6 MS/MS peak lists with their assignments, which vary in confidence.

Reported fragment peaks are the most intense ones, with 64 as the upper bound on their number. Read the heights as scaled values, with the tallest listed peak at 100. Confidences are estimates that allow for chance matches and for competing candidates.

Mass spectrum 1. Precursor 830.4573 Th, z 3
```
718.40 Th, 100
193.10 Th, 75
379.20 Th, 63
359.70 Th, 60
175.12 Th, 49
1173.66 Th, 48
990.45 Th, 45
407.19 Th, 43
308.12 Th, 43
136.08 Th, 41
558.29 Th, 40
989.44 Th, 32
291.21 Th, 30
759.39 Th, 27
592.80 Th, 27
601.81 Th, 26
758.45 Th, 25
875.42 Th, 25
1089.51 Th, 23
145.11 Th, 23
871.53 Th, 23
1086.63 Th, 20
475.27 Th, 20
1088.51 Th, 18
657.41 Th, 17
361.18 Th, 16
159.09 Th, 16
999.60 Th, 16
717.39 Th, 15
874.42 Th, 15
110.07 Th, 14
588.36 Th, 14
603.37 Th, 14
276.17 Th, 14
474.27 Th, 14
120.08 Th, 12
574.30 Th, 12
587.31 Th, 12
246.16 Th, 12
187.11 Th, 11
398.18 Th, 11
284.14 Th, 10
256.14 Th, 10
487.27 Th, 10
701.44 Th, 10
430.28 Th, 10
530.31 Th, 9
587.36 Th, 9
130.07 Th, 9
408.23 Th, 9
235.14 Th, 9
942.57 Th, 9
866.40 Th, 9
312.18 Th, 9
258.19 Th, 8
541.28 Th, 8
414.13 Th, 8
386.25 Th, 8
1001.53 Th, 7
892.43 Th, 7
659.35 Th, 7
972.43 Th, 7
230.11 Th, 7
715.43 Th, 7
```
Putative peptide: [iTRAQ4plex]-GK[iTRAQ4plex]EDPWNSISSGALTGAVLAAR picked at isotope +1 (confidence 90%)
Peak identities:
175.12 → y1
246.16 → y2
430.28 → y4
657.41 → y7
758.45 → y8
871.53 → y9
942.57 → y10
999.60 → y11
1086.63 → y12
1173.66 → y13
603.37 → b3
718.40 → b4
359.70 → b4(2+)
408.23 → b5(2+)
1001.53 → b6
558.29 → b7(2+)
601.81 → b8(2+)
592.80 → b8-18(2+)
230.11 → internal TGA
398.18 → internal PWN
159.09 → immonium W
145.11 → tag ion

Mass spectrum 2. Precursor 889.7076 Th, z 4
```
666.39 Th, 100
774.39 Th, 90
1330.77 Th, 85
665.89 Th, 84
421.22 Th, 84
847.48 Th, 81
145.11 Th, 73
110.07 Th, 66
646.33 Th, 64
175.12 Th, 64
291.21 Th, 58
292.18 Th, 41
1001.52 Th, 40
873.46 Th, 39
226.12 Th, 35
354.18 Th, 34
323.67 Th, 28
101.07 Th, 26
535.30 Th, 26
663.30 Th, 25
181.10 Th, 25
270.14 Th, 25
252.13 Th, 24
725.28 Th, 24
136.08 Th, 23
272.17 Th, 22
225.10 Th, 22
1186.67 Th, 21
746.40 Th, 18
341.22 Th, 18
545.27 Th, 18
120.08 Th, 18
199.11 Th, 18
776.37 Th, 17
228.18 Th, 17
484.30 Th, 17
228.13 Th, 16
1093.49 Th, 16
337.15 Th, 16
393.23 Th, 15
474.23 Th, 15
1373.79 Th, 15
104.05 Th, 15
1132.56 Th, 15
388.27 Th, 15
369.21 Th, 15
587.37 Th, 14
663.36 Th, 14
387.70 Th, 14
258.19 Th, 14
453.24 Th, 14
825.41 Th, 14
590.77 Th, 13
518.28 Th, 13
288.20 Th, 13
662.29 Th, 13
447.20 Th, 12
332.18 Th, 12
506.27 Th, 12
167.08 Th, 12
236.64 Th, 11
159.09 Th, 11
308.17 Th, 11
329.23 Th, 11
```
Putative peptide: [iTRAQ4plex]-FEPQQVQMPTAVHSQQEDPNK[iTRAQ4plex]PYWILR picked at isotope +1 (confidence 95%)
Peak identities:
175.12 → y1
288.20 → y2
587.37 → y4
847.48 → y6
1330.77 → y9
665.89 → y9(2+)
292.18 → b1
421.22 → b2
518.28 → b3
646.33 → b4
774.39 → b5
873.46 → b6
1001.52 → b7
1132.56 → b8
393.23 → a2
746.40 → a5
181.10 → internal PT-18
199.11 → internal PT
225.10 → internal HS
226.12 → internal PQ
228.13 → internal QV
252.13 → internal PTA-18
270.14 → internal PTA
308.17 → internal AVH
354.18 → internal PQQ
369.21 → internal PTAV
447.20 → internal PYW
453.24 → internal PQQV
484.30 → internal PNK[iTRAQ4plex]
506.27 → internal PTAVH
101.07 → immonium Q
104.05 → immonium M
110.07 → immonium H
120.08 → immonium F
136.08 → immonium Y
159.09 → immonium W
145.11 → tag ion
666.39 → y9(2+) 13C

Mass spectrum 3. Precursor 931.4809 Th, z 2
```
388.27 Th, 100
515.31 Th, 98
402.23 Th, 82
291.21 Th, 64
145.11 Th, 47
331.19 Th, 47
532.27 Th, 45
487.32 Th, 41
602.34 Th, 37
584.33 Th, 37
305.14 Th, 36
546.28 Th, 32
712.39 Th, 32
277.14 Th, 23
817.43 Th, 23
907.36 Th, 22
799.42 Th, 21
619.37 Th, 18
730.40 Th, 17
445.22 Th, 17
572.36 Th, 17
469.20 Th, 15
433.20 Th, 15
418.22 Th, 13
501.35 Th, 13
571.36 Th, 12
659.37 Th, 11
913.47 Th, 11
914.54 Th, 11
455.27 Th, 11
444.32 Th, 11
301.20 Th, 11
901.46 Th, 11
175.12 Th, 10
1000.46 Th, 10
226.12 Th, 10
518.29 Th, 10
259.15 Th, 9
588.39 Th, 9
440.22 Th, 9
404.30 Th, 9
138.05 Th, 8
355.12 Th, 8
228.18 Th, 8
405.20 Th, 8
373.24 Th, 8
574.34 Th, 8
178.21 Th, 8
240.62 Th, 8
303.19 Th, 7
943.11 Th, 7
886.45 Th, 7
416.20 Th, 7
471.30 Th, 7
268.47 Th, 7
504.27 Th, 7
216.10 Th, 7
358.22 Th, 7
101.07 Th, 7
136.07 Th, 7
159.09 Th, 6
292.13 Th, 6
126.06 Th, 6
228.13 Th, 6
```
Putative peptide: [iTRAQ4plex]-C[Carbamidomethyl]LNPQQDIC[Carbamidomethyl]SLPK[iTRAQ4plex] picked at isotope +1 (confidence 99%)
Peak identities:
291.21 → y1
388.27 → y2
501.35 → y3
588.39 → y4
305.14 → b1
418.22 → b2
532.27 → b3
1000.46 → b7
571.36 → y4-17
730.40 → y5-18
277.14 → a1
504.27 → a3
469.20 → internal PQQD
101.07 → immonium Q
145.11 → tag ion
572.36 → y4-17 13C

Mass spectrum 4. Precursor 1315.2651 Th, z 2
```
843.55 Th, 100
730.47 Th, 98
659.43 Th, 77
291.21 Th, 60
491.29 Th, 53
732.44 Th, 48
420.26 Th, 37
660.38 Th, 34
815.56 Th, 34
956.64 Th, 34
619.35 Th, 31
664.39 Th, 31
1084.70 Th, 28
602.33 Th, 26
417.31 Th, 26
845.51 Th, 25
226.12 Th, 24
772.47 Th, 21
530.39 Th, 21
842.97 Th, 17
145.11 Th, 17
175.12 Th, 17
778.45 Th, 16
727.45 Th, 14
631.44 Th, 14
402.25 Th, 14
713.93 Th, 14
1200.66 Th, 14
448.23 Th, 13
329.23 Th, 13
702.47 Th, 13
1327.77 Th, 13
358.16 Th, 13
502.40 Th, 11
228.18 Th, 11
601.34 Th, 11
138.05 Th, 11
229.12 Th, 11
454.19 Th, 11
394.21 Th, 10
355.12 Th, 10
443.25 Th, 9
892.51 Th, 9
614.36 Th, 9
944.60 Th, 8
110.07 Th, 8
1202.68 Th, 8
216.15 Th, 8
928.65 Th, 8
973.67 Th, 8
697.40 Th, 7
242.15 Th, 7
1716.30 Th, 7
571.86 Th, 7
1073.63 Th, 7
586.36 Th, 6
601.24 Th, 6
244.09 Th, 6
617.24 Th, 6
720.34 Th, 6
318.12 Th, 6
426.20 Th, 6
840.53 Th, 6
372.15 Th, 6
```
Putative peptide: [iTRAQ4plex]-K[iTRAQ4plex]LEALLQGGEVEEVILQAEK[iTRAQ4plex] picked at isotope +1 (confidence 99%)
Peak identities:
291.21 → y1
420.26 → y2
491.29 → y3
619.35 → y4
732.44 → y5
845.51 → y6
944.60 → y7
1073.63 → y8
1202.68 → y9
417.31 → b1
530.39 → b2
659.43 → b3
730.47 → b4
843.55 → b5
956.64 → b6
1084.70 → b7
1327.77 → b10
664.39 → b10(2+)
713.93 → b11(2+)
778.45 → b12(2+)
842.97 → b13(2+)
892.51 → b14(2+)
402.25 → y2-18
601.34 → y4-18
602.33 → y4-17
502.40 → a2
631.44 → a3
702.47 → a4
815.56 → a5
928.65 → a6
229.12 → internal EV
242.15 → internal LQ
244.09 → internal GGE
358.16 → internal EVE
372.15 → internal QGGE
145.11 → tag ion

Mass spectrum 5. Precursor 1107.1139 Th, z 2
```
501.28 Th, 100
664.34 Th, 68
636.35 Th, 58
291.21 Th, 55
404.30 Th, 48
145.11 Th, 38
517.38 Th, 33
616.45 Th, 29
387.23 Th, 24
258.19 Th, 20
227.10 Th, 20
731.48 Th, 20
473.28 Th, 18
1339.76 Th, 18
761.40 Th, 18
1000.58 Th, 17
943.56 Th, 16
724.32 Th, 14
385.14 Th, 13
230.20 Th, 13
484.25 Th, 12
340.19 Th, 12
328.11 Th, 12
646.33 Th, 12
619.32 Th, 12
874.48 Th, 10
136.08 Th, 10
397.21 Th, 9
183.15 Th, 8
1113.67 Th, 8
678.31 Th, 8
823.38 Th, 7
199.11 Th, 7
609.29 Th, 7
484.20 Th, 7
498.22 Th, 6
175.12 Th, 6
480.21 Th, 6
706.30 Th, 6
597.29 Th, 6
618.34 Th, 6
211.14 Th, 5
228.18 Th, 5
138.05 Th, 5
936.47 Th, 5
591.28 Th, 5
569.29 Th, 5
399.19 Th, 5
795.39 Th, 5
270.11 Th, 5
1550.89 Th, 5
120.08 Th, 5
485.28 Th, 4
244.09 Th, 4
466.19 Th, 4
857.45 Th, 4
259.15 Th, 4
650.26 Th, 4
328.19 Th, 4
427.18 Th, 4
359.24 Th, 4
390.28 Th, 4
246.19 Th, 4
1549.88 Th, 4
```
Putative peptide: [iTRAQ4plex]-LENYPIPELGPN[Deamidated]DVLLK[iTRAQ4plex] (confidence 98%)
Peak identities:
291.21 → y1
404.30 → y2
517.38 → y3
616.45 → y4
731.48 → y5
943.56 → y7
1000.58 → y8
1113.67 → y9
1339.76 → y11
1549.88 → y13
258.19 → b1
387.23 → b2
501.28 → b3
664.34 → b4
761.40 → b5
874.48 → b6
484.25 → b3-17
646.33 → b4-18
857.45 → b6-17
230.20 → a1
359.24 → a2
473.28 → a3
636.35 → a4
183.15 → internal PI-28
199.11 → internal PE-28
211.14 → internal PI
227.10 → internal PE
244.09 → internal EN
270.11 → internal GPN[Deamidated]
328.11 → internal PN[Deamidated]D
328.19 → internal DVL
340.19 → internal IPE
385.14 → internal GPN[Deamidated]D
397.21 → internal PELG
427.18 → internal PN[Deamidated]DV
609.29 → internal PELGPN[Deamidated]
136.08 → immonium Y
145.11 → tag ion
1550.89 → y13 13C

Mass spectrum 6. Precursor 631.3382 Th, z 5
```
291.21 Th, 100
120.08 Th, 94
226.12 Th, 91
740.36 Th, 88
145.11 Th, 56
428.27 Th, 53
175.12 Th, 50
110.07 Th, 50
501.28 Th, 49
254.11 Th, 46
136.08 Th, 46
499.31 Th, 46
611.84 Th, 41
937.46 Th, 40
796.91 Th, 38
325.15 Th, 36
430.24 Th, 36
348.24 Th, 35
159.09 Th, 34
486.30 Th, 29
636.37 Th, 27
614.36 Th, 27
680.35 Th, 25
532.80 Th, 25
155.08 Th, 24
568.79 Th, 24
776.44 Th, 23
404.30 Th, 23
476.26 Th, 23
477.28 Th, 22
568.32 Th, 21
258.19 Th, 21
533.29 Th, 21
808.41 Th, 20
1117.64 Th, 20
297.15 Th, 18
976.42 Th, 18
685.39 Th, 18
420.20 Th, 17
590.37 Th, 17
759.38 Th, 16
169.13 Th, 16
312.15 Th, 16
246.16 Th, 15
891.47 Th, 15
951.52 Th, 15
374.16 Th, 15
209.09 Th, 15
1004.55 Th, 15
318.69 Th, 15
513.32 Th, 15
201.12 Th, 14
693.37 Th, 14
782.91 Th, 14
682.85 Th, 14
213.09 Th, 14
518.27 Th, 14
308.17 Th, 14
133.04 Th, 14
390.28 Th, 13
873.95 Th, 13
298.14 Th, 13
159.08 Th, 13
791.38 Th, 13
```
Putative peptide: [iTRAQ4plex]-VADALAS[Formyl]AAGHLDDLPGALSALSDLHAHK[iTRAQ4plex] (confidence 80%); none of these (confidence 20%)
Peak identities:
291.21 → y1
428.27 → y2
499.31 → y3
636.37 → y4
318.69 → y4(2+)
951.52 → y7
476.26 → y7(2+)
532.80 → y8(2+)
568.32 → y9(2+)
611.84 → y10(2+)
430.24 → b3
501.28 → b4
614.36 → b5
685.39 → b6
568.79 → b11(2+)
682.85 → b13(2+)
740.36 → b14(2+)
796.91 → b15(2+)
873.95 → b17(2+)
155.08 → internal PG
159.08 → internal SA
201.12 → internal LS
226.12 → internal PGA
308.17 → internal GHL
110.07 → immonium H
145.11 → tag ion

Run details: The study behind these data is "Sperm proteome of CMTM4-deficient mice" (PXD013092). The specimen is from Mus musculus. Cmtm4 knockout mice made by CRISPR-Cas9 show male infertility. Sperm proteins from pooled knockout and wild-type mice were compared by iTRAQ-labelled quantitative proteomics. Sample conditions: material: sperm; itraq mix: Cmtm4 knockout and wild type. Protein cleavage by trypsin. Analysis was carried out on Q Exactive.